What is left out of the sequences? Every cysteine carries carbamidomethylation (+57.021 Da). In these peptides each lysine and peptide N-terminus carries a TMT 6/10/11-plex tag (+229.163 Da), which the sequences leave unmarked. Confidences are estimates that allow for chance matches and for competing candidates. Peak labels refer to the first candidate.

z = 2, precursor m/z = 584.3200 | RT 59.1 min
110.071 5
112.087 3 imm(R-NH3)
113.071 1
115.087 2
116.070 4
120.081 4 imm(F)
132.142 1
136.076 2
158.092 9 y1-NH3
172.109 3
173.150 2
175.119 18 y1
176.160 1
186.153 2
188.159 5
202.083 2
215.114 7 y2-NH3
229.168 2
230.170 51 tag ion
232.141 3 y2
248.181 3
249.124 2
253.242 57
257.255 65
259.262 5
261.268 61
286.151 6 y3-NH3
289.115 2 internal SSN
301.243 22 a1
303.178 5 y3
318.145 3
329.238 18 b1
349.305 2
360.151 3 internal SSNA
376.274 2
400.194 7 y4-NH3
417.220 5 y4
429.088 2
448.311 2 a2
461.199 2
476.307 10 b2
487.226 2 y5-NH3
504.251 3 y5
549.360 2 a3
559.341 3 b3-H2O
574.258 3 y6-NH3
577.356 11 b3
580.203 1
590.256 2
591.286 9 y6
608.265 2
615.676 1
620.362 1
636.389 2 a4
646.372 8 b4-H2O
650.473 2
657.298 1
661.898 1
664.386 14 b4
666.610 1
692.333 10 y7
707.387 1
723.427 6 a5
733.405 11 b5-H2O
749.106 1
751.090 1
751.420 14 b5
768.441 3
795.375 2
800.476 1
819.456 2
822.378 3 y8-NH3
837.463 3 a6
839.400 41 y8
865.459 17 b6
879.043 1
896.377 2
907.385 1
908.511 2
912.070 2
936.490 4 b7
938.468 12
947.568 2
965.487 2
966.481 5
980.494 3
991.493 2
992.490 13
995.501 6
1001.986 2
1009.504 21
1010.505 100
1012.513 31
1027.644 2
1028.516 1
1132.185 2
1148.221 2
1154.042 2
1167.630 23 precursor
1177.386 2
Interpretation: VFTSSNAGR
Match confidence: 99%
Modifications: only the fixed ones | Formula: C47[13C]4H83N14[15N]O16 | Precursor error: +0.7 ppm | Matched intensity: 43% | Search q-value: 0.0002 | Protein: Heparan sulfate proteoglycan 2 (Perlecan) (MGAL_10B082162, A0A8B6H9R0) | Protein's organism: Mytilus galloprovincialis | Measured neutral mass: 1166.625 Da

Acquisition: Origin (species): Mytilus galloprovincialis. Experimental condition: run type: fraction series; material: gills; mixed conditions: control, solvent control (acetone) and TDCPP 10 µg/L at 7 and 28 days; extract: high pH reversed-phase peptide fraction; fraction: fraction 7. Proteolysis was carried out with trypsin. Instrument: LTQ Orbitrap Elite.